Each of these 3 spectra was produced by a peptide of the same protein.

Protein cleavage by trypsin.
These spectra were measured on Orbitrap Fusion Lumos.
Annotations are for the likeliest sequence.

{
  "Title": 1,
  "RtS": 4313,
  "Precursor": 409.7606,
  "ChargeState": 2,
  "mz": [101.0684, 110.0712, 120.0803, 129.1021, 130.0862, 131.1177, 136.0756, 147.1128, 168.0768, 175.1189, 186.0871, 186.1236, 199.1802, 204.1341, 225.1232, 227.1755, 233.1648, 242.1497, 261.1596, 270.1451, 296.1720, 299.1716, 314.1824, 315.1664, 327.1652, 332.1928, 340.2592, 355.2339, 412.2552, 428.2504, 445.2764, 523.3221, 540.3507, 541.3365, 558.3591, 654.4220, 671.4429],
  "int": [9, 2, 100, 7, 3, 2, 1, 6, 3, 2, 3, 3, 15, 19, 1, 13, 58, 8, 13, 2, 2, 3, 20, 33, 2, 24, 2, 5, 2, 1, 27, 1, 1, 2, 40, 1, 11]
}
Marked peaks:
* 147.11 = y1
* 204.13 = y2
* 332.19 = y3
* 445.28 = y4
* 558.36 = y5
* 671.44 = y6
* 261.16 = b2
* 129.10 = y1-H2O
* 130.09 = y1-NH3
* 186.12 = y2-H2O
* 314.18 = y3-H2O
* 315.17 = y3-NH3
* 428.25 = y4-NH3
* 541.34 = y5-NH3
* 654.42 = y6-NH3
* 233.16 = a2
* 186.09 = internal QG
* 199.18 = internal LL-CO
* 227.18 = internal LL
* 242.15 = internal LQ
* 299.17 = internal LQG
* 340.26 = internal LLL
* 355.23 = internal LLQ
* 412.26 = internal LLQG
* 120.08 = imm(F)
Call: FLLLQGK (secure)

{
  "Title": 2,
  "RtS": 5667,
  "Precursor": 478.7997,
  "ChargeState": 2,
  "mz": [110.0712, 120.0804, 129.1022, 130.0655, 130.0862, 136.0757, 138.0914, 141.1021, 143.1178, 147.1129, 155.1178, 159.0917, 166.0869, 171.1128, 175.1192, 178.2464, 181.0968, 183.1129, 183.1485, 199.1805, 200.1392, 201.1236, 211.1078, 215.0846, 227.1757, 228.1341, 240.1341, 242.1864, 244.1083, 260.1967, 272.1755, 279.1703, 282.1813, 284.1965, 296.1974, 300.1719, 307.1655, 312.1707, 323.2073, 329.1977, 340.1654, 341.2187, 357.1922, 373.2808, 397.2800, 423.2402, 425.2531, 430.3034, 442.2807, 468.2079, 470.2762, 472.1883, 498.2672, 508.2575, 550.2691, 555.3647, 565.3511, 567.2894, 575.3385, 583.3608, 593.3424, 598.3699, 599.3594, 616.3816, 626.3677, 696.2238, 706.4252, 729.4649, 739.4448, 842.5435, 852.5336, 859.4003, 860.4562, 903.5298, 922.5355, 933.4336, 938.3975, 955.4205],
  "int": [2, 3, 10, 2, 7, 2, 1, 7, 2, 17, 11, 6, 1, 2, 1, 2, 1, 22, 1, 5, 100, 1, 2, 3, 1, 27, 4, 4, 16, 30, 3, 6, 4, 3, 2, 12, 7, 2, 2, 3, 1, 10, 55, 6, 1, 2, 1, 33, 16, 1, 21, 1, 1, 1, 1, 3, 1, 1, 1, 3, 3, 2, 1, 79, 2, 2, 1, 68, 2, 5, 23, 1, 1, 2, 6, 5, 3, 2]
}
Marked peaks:
* 147.11 = y1
* 260.20 = y2
* 373.28 = y3
* 430.30 = y4
* 616.38 = y5
* 729.46 = y6
* 842.54 = y7
* 228.13 = b2
* 341.22 = b3
* 129.10 = y1-H2O
* 130.09 = y1-NH3
* 242.19 = y2-H2O
* 599.36 = y5-NH3
* 211.11 = b2-NH3
* 323.21 = b3-H2O
* 567.29 = b5-NH3
* 200.14 = a2
* 143.12 = internal GI-CO
* 171.11 = internal GI
* 199.18 = internal LI-CO
* 227.18 = internal LI
* 244.11 = internal WG
* 272.18 = internal IW-CO
* 284.20 = internal GIL
* 300.17 = internal IW
* 357.19 = internal IWG
* 470.28 = internal LIWG
* 159.09 = imm(W)
Call: NLIWGILK (secure)

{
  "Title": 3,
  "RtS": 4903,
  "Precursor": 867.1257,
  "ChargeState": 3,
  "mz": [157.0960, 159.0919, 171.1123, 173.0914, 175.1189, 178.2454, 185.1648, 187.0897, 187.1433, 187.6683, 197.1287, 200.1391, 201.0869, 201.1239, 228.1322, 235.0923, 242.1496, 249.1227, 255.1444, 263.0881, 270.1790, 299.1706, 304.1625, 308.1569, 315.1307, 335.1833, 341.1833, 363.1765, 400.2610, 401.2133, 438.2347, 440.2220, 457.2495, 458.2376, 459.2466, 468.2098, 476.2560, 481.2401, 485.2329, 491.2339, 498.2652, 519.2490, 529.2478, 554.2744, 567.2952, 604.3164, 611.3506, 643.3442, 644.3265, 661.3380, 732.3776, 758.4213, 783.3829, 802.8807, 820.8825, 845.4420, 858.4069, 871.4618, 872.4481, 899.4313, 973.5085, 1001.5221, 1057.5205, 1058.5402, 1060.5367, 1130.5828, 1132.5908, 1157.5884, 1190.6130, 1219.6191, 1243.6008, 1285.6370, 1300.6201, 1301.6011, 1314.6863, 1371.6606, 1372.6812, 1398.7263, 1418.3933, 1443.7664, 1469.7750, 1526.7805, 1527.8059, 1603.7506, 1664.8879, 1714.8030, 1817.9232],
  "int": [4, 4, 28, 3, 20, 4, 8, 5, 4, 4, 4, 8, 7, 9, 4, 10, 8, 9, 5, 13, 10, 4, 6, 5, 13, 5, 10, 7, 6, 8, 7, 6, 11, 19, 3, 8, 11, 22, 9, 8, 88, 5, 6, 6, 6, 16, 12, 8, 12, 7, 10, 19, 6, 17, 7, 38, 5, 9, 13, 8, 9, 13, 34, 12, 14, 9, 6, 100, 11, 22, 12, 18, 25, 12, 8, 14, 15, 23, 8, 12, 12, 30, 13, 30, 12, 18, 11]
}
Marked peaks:
* 175.12 = y1
* 304.16 = y2
* 401.21 = y3
* 498.27 = y4
* 611.35 = y5
* 758.42 = y6
* 845.44 = y7
* 973.51 = y8
* 1060.54 = y9
* 1157.59 = y10
* 1285.64 = y11
* 1398.73 = y12
* 1469.78 = y13
* 1526.78 = y14
* 1817.92 = y17
* 1001.52 = y19++
* 171.11 = b2
* 242.15 = b3
* 485.23 = b5
* 1130.58 = b12
* 481.24 = y4-NH3
* 872.45 = y16-NH3++
* 468.21 = b5-NH3
* 173.09 = internal AE-CO
* 200.14 = internal NI-CO
* 201.09 = internal AE
* 228.13 = internal NI
* 315.13 = internal AEN
* 363.18 = internal AGPH
* 604.32 = internal PHGALQ
Call: AVAENIIAGPHGALQPSQSFIPPER (secure)

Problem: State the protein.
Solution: Major facilitator superfamily (MFS) profile domain-containing protein (g.5120, A0A1B6H4Q3, Cuerna arida).

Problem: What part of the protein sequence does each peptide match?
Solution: AVAENIIAGPHGALQPSQSFIPPER (57-81), FLLLQGK (312-318), NLIWGILK (371-378).

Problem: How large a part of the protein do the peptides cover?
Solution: 40 out of 597 residues (7%).